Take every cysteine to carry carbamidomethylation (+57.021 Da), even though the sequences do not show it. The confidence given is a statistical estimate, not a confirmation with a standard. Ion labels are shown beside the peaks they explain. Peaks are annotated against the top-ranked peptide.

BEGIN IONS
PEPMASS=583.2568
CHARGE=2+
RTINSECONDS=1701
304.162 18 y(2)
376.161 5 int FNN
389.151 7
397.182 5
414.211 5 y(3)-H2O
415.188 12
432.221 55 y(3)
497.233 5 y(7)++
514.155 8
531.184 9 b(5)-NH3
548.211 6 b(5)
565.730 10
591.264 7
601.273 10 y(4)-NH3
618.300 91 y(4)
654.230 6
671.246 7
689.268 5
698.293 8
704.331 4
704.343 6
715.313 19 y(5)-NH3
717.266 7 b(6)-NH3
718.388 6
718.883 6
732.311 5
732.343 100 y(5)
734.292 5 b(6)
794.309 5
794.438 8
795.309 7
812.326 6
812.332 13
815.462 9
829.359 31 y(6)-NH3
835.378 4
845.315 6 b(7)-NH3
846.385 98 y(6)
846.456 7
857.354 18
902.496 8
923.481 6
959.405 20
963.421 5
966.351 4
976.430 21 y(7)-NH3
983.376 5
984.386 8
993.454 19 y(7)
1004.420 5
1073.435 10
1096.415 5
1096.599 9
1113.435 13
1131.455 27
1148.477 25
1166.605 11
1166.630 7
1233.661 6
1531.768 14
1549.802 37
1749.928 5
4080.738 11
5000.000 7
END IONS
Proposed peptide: GDFNNWQER
How sure: 0.99
Elemental formula: C50H68N16O17 | Precursor error: +3.6 ppm | Matched intensity: 54% | Backbone bonds with an ion: 6 of 8 | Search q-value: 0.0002 | Neutral mass: 1164.499 Da | Stretches of unproven order: G1-D2, E8-R9

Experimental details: Material from Adineta vaga was analysed. Peptides were produced with trypsin as the protease. Spectrometer: timsTOF Pro.